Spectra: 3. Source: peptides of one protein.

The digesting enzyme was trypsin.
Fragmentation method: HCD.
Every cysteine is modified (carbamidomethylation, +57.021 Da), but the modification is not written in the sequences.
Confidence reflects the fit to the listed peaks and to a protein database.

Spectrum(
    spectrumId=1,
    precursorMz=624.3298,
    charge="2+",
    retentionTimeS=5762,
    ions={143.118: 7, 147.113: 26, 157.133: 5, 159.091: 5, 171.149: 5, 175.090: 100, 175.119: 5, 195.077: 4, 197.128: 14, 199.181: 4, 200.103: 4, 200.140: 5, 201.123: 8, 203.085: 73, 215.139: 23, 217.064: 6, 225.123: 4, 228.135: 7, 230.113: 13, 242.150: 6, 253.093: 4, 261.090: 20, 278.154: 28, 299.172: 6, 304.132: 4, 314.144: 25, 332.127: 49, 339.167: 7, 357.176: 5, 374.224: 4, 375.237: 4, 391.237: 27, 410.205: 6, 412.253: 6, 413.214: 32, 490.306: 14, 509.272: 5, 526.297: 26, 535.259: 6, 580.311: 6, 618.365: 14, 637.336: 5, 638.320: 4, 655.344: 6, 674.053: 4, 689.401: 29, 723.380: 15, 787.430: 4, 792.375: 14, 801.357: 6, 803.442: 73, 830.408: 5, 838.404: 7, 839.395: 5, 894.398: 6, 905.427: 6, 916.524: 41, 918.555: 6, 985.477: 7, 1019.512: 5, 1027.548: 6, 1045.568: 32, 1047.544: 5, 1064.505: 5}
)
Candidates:
1. AMEINAQVIMK	99%
Peak identities:
mz,ion
147.11,y(1)
278.15,y(2)
391.24,y(3)
490.31,y(4)
618.37,y(5)
689.40,y(6)
803.44,y(7)
916.52,y(8)
1045.57,y(9)
203.09,b(2)
332.13,b(3)
175.09,a(2)
304.13,a(3)
200.10,internal AQ
200.14,internal IN-CO
228.14,internal IN
261.09,internal ME
299.17,internal INA
314.14,internal NAQ
339.17,internal EIN-H2O
357.18,internal EIN
412.25,internal AQVI
413.21,internal NAQV

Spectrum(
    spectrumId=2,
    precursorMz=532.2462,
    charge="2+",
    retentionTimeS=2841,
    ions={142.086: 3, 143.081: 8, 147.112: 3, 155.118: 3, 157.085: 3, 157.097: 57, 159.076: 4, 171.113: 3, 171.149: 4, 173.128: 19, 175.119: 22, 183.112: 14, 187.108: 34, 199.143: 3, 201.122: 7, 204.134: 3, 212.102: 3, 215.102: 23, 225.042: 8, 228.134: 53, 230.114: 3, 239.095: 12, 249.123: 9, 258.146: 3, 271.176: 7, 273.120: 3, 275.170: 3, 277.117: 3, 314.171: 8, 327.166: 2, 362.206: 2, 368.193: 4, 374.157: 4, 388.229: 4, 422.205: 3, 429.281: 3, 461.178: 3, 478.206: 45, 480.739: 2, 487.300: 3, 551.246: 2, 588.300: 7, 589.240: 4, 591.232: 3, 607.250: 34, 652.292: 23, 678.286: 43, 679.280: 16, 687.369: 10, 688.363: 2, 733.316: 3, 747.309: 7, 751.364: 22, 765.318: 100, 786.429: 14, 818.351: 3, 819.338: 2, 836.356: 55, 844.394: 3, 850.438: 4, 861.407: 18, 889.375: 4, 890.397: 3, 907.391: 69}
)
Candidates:
1. GVAASAEGMDR	99%
Peak identities:
mz,ion
175.12,y(1)
478.21,y(4)
607.25,y(5)
678.29,y(6)
765.32,y(7)
836.36,y(8)
907.39,y(9)
157.10,b(2)
228.13,b(3)
889.38,b(10)
273.12,y(2)-NH3
461.18,y(4)-NH3
589.24,y(5)-H2O
747.31,y(7)-H2O
374.16,y(7)-H2O++
818.35,y(8)-H2O
368.19,b(5)-H2O
143.08,internal AA
159.08,internal AS
171.11,internal VA
212.10,internal AAS-H2O
230.11,internal AAS
Looks chimeric with: DVVVTEM(ox)QK, charge 2, m/z 532.77; its peaks: y(1) 147.11, b(2) 215.10, y(2) 275.17, b(3) 314.17, y(3) 422.21, y(4) 551.25, y(5) 652.29, y(6) 751.36, y(7) 850.44

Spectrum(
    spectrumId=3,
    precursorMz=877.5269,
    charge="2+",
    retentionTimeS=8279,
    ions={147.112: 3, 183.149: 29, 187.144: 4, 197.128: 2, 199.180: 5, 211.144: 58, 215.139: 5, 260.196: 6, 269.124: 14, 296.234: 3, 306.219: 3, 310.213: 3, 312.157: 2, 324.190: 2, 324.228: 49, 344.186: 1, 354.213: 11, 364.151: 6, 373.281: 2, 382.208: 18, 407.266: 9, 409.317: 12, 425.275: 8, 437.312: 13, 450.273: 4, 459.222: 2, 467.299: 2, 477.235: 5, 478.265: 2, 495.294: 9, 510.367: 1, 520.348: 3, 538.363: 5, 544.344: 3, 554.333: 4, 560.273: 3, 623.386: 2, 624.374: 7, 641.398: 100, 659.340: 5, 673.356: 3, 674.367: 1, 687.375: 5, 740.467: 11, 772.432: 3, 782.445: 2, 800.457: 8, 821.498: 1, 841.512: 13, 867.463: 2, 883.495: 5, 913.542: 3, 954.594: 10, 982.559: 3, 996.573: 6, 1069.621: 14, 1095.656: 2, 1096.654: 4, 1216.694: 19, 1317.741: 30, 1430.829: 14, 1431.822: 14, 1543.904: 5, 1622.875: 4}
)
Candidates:
1. LPIITFDLTVPGNILK	99%
Peak identities:
mz,ion
147.11,y(1)
260.20,y(2)
373.28,y(3)
544.34,y(5)
641.40,y(6)
740.47,y(7)
841.51,y(8)
954.59,y(9)
1069.62,y(10)
1216.69,y(11)
1317.74,y(12)
1430.83,y(13)
1543.90,y(14)
211.14,b(2)
324.23,b(3)
437.31,b(4)
538.36,b(5)
800.46,b(7)
913.54,b(8)
624.37,y(6)-NH3
306.22,b(3)-H2O
520.35,b(5)-H2O
782.45,b(7)-H2O
996.57,b(9)-H2O
1095.66,b(10)-H2O
183.15,a(2)
296.23,a(3)
409.32,a(4)
510.37,a(5)
187.14,internal IT-CO
197.13,internal VP
215.14,internal IT
269.12,internal PGN
364.15,internal TFD
382.21,internal PGNI
425.28,internal PIIT
477.24,internal ITFD
495.29,internal PGNIL
687.38,internal PIITFD
1431.82,y(13) M+1

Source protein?
Uridylate kinase (pyrH, Q6MGY5, Bdellovibrio bacteriovorus).

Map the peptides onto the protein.
GVAASAEGMDR (60-70), AMEINAQVIMK (150-160), LPIITFDLTVPGNILK (210-225).

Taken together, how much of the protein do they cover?
The sequence coverage is 38 of 237 residues, equal to 16%.